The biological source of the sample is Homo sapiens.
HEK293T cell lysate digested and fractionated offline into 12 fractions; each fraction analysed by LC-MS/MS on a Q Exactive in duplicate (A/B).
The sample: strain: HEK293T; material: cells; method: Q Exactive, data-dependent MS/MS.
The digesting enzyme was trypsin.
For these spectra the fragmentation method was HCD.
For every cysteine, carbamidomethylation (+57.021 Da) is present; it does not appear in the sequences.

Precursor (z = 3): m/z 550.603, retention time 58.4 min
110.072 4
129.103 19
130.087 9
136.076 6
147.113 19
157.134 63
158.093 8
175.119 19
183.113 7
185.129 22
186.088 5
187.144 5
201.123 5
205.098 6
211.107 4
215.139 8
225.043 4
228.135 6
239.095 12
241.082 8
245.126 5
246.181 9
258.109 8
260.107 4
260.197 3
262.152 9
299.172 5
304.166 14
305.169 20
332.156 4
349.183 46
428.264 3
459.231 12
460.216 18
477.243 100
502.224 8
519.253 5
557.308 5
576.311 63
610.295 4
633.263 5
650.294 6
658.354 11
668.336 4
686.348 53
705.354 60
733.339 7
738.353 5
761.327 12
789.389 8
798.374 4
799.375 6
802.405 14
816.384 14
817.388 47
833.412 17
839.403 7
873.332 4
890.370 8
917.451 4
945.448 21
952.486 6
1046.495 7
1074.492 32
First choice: ALSRQ[Deamidated]EMQEVQSSR
Probability: 99%
Mods: deamidation on Q5
Explained intensity: 75%
Cleavages seen: 11 of 13
Source protein: Heterogeneous nuclear ribonucleoproteins A2/B1 (HNRNPA2B1, P22626)
Location: 187-200
Protein's organism: Homo sapiens
Observed mass: 1648.787 Da
Residues the ladder does not order: A1-L2, S3-R4
Ion assignments:
| m/z | ion |
|---|---|
| 157.134 | a_2+ |
| 158.093 | y_1-NH3+ |
| 175.119 | y_1+ |
| 183.113 | internal LS-H2O |
| 185.129 | b_2+ |
| 201.123 | internal LS |
| 228.135 | internal VQ |
| 245.126 | y_2-NH3+ |
| 258.109 | internal QE |
| 260.107 | internal MQ |
| 262.152 | y_2+ |
| 332.156 | y_3-NH3+ |
| 349.183 | y_3+ |
| 428.264 | b_4+ |
| 459.231 | y_4-H2O+ |
| 460.216 | y_4-NH3+ |
| 477.243 | y_4+ |
| 502.224 | internal SRQ[Deamidated]E |
| 557.308 | b_5+ |
| 576.311 | y_5+ |
| 658.354 | a_6+ |
| 668.336 | b_6-H2O+ |
| 686.348 | b_6+ |
| 705.354 | y_6+ |
| 733.339 | y_12++ |
| 789.389 | a_7+ |
| 799.375 | b_7-H2O+ |
| 816.384 | y_7-NH3+ |
| 817.388 | b_7+ |
| 833.412 | y_7+ |
| 917.451 | a_8+ |
| 945.448 | b_8+ |
| 1046.495 | a_9+ |
| 1074.492 | b_9+ |